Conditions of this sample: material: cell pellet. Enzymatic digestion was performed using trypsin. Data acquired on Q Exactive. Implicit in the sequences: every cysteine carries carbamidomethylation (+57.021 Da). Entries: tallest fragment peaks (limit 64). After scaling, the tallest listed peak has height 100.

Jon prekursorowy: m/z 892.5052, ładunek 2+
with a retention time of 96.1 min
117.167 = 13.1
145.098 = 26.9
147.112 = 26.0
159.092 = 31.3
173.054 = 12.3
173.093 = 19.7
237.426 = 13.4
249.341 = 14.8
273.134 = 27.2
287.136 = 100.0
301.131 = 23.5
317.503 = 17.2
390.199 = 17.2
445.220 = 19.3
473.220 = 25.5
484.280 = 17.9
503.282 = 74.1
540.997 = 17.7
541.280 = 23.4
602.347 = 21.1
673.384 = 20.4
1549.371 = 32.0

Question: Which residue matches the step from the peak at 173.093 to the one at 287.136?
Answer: They sit 114.043 apart, and that matches asparagine (N) (residue mass 114.043).

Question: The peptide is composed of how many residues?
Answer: Residues: 16.

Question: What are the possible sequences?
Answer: TANWILAEVLAVLNEK
Confidence: 99%

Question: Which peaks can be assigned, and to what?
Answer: 145.10 -> a(2), 147.11 -> y(1), 159.09 -> immonium W, 173.09 -> b(2), 273.13 -> NW-CO internal, 287.14 -> b(3), 301.13 -> NW internal, 390.20 -> y(3), 445.22 -> a(4), 473.22 -> b(4), 503.28 -> y(4), 602.35 -> y(5), 673.38 -> y(6)